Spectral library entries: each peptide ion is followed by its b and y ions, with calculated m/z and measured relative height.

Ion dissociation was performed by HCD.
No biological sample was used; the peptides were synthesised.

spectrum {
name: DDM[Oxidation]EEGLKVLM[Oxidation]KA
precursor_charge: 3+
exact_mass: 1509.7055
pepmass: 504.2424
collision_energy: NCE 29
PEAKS
  218.150 [300] y2
  231.061 [410] b2
  289.173 [70] y5²⁺
  353.220 [180] y6²⁺
  365.185 [160] y3
  378.097 [170] b3
  409.762 [30] y7²⁺
  438.273 [420] y8²⁺
  478.269 [410] y4
  502.794 [370] y9²⁺
  507.139 [50] b4
  517.229 [10] b9²⁺
  567.315 [849] y10²⁺
  577.338 [290] y5
  636.182 [20] b5
  640.833 [999] y11²⁺
  693.203 [20] b6
  698.347 [130] y12²⁺
  705.433 [70] y6
  806.287 [30] b7
  875.538 [50] y8
  1004.581 [20] y9
}

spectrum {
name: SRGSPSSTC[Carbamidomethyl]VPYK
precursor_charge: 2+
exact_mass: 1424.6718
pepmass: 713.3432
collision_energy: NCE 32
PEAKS
  147.113 [210] y1
  244.140 [40] b2
  310.176 [150] y2
  380.683 [20] b8²⁺
  388.194 [40] b4
  407.229 [999] y3
  460.698 [40] b9²⁺
  506.297 [60] y4
  510.232 [20] b10²⁺
  519.750 [20] y9²⁺
  558.759 [40] b11²⁺
  572.279 [20] b6
  659.311 [30] b7
  760.358 [60] b8
  920.389 [280] b9
  1019.457 [719] b10
  1038.492 [50] y9
  1279.574 [120] b12
}

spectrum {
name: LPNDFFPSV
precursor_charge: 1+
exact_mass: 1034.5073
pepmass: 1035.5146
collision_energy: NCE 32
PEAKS
  205.118 [122] y2
  211.144 [143] b2
  302.171 [958] y3
  325.187 [163] b3
  440.214 [958] b4
  449.239 [632] y4
  587.282 [999] b5
  734.351 [775] b6
  831.404 [41] b7
  922.430 [122] y8
}

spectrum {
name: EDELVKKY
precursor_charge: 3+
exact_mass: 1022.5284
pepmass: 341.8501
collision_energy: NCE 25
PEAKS
  182.081 [348] y1
  219.639 [121] y3²⁺
  245.077 [166] b2
  269.173 [515] y4²⁺
  310.176 [227] y2
  325.715 [999] y5²⁺
  390.237 [545] y6²⁺
  421.735 [227] b7²⁺
  438.271 [348] y3
  447.750 [908] y7²⁺
  537.340 [272] y4
  650.424 [182] y5
}

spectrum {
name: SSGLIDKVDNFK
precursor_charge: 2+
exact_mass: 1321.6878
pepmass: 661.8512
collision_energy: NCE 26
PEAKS
  147.113 [428] y1
  232.093 [428] b3
  294.181 [143] y2
  345.177 [856] b4
  408.224 [428] y3
  458.261 [285] b5
  489.766 [285] y8²⁺
  523.251 [143] y4
  546.308 [143] y9²⁺
  573.288 [143] b6
  574.819 [999] y10²⁺
  618.335 [285] y11²⁺
  622.320 [285] y5
  750.414 [285] y6
  865.441 [856] y7
  915.478 [285] b9
  978.525 [714] y8
  1029.521 [143] b10
}

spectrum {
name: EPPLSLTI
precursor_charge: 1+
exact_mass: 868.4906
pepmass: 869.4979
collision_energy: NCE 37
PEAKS
  132.102 [55] y1
  227.103 [999] b2
  233.150 [833] y2
  324.155 [943] b3
  437.239 [222] b4
  524.271 [222] b5
  637.356 [222] b6
  643.403 [166] y6
  740.455 [721] y7
}

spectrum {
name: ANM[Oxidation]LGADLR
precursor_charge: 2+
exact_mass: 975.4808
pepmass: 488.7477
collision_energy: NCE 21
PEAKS
  175.119 [45] y1
  186.087 [157] b2
  288.203 [326] y2
  333.123 [393] b3
  396.208 [483] y7²⁺
  403.230 [112] y3
  446.207 [191] b4
  453.229 [202] y8²⁺
  474.267 [123] y4
  503.228 [34] b5
  531.289 [999] y5
  574.265 [22] b6
  644.373 [561] y6
  689.292 [79] b7
  791.408 [258] y7
  802.376 [11] b8
}